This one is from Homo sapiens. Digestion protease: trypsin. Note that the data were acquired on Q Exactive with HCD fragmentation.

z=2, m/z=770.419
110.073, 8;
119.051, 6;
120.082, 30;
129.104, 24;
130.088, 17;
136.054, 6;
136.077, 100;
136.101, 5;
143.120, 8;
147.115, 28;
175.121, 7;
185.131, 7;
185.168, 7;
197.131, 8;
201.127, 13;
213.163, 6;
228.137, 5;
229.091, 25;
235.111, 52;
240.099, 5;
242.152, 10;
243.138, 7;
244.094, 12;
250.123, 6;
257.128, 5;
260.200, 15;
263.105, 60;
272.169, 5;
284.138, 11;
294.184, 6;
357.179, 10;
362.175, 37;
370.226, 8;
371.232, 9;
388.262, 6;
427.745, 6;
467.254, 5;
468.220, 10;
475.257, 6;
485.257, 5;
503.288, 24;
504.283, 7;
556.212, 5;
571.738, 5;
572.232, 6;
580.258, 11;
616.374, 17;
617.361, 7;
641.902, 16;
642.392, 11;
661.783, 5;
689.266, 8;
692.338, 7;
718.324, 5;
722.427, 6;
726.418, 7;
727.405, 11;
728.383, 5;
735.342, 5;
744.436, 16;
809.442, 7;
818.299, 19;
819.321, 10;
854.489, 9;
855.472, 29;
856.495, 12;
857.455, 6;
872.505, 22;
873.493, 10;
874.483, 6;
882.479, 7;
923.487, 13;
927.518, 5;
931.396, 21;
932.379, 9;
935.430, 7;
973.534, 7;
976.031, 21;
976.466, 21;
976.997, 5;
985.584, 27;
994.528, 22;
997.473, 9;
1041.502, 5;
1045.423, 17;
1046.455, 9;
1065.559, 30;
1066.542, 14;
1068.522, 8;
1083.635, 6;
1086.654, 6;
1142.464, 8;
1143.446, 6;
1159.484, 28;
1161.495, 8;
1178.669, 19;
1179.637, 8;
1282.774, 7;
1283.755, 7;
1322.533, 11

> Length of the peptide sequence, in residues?
14 residues long.

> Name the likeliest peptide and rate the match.
DFVLAANSYDLAIK - very strong, 99%

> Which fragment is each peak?
120.082 imm F; 129.104 y(1)-18; 130.088 y(1)-17; 136.077 imm Y; 147.115 y(1); 235.111 a(2); 257.128 internal AAN; 260.200 y(2); 263.105 b(2); 362.175 b(3); 475.257 b(4); 722.427 y(6); 809.442 y(7); 923.487 y(8); 994.528 y(9); 1065.559 y(10); 1178.669 y(11)

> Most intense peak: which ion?
The peak at m/z 136.077 is assigned to imm Y, which represents the immonium ion of tyrosine.